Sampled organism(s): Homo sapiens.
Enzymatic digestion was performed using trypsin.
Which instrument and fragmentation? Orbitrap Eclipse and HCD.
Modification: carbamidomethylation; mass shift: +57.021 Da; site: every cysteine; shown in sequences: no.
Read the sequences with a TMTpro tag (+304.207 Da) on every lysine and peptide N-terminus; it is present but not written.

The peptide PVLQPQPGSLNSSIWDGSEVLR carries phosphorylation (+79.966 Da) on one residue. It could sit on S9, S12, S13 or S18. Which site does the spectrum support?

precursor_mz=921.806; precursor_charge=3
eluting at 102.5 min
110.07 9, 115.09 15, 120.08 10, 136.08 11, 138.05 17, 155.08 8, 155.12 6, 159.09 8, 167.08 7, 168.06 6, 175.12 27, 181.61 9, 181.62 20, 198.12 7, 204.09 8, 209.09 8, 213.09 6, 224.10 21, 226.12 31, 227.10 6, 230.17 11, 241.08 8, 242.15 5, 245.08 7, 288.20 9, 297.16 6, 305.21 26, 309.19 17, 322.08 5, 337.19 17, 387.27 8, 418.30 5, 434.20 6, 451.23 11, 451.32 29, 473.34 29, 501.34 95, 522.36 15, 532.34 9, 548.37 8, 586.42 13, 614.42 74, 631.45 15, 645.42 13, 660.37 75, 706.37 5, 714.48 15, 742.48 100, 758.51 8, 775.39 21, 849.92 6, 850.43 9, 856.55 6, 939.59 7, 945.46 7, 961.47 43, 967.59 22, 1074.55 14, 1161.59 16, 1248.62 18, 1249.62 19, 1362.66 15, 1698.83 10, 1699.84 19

Placement on S9 fits y11 at 1248.62 and y12 at 1362.66; placement on S12 does not. The evidence from y10 at 1161.59, y11 at 1248.62 and y12 at 1362.66 fits S9 and not S13. It is S9, and not S18, that fits y6 at 660.37, y7 at 775.39 and y8 at 961.47. The peptide is PVLQPQPGS[Phospho]LNSSIWDGSEVLR, with the modification on S9.

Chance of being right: 0.99
Assignments:
- y1, 175.12
- y2, 288.20
- y3, 387.27
- y6, 660.37
- y7, 775.39
- y8, 961.47
- y9, 1074.55
- y10, 1161.59
- y11, 1248.62
- y12, 1362.66
- b2, 501.34
- b3, 614.42
- b4, 742.48
- b6, 967.59
- y16-H3PO4, 1698.83
- y16-H3PO4²⁺, 849.92
- a2, 473.34
- a3, 586.42
- a4, 714.48
- a6, 939.59
- internal PG, 155.08
- internal QP-CO, 198.12
- internal QP, 226.12
- internal LQ, 242.15
- internal PGS[Phospho], 322.08
- internal QPQP, 451.23
- Imm-W, 159.09
- whole tag, 305.21
- y16-H3PO4²⁺ M+1, 850.43
- y11 M+1, 1249.62
- y16-H3PO4 M+1, 1699.84